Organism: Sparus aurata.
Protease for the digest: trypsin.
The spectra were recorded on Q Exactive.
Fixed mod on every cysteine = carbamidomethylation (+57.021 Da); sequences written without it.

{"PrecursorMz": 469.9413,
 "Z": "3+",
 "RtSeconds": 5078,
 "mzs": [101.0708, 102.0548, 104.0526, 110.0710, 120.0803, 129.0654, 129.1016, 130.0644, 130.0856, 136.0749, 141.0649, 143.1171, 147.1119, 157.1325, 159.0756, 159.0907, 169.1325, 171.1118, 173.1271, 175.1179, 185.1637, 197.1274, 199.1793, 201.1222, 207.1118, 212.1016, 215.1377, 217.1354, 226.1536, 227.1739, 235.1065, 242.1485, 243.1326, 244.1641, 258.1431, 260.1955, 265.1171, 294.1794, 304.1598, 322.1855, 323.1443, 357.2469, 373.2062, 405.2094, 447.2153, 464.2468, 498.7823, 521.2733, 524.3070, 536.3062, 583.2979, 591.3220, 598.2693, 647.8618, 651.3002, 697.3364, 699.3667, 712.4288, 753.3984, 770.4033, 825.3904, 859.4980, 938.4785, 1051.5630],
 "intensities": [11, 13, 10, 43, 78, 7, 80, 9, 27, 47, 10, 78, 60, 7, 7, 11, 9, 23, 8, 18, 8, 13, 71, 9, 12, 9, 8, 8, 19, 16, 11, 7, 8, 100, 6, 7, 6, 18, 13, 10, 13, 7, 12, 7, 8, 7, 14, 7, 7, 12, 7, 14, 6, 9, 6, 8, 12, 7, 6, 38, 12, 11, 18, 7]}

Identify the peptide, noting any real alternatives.
LLANHFQVQIPK [0.99]

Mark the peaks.
101.0708 (immonium Q) | 110.0710 (immonium H) | 120.0803 (immonium F) | 129.1016 (y1-H2O) | 130.0856 (y1-NH3) | 147.1119 (y1) | 199.1793 (a2) | 226.1536 (y2-H2O) | 227.1739 (b2) | 244.1641 (y2) | 323.1443 (internal ANH) | 357.2469 (y3) | 498.7823 (y8^2+) | 591.3220 (y10^2+) | 647.8618 (y11^2+) | 712.4288 (y6) | 859.4980 (y7) | 1051.5630 (b9)

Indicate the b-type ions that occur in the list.
b2 and b9.

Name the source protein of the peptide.
Protein argonaute-4 (EIF2C4, A0A671VC32), residues 84 to 95 (shared; other genes: 1).

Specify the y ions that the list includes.
y1, y2, y3, y6, y7, y8, y10 and y11.